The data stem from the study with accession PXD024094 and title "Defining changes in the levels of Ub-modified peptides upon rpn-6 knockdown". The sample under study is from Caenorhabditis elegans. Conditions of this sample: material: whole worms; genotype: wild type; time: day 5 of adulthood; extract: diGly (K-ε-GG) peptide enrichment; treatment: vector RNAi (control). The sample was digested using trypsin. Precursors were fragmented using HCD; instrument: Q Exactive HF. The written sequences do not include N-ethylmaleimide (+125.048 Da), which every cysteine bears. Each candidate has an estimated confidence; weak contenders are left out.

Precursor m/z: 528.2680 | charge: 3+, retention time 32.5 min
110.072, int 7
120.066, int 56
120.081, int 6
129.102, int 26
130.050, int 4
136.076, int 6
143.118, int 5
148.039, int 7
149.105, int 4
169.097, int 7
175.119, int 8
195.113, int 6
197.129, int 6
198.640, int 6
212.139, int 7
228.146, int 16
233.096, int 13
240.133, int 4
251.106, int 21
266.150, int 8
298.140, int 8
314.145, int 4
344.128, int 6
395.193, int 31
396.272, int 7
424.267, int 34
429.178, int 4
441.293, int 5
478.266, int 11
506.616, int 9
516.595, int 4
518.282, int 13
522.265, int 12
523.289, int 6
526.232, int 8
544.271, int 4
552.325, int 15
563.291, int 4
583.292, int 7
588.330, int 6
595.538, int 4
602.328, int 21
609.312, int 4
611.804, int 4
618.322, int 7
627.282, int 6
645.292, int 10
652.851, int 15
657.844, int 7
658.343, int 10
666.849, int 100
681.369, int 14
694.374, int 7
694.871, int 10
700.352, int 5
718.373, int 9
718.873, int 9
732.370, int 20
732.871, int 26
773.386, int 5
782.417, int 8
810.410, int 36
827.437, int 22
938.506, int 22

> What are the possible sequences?
RAPVQEEKPPAEMT
Confidence: confident, 99%

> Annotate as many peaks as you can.
666.849: b12++, 120.066: y1+, 810.410: b7+, 424.267: b4+, 395.193: internal-PPAE, 732.871: b13++ isotope, 938.506: b8+, 602.328: b11++, 251.106: y2+, 732.370: b13++, 228.146: b2+, 552.325: b5+, 681.369: b6+, 518.282: b9++, 233.096: y2-H2O+, 522.265: parent-H2O+++, 645.292: y6+, 658.343: b12-H2O++ isotope, 298.140: internal-PAE, 526.232: internal-PPAEM, 782.417: a7+, 266.150: internal-PPA, 657.844: b12-H2O++, 396.272: a4+, 169.097: internal-AP, 627.282: y6-H2O+, 195.113: internal-PP, 197.129: internal-PV, 773.386: y7+, 429.178: internal-PAEM

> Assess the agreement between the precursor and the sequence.
With a calculated m/z of 528.2680, the error comes to 0.0 ppm.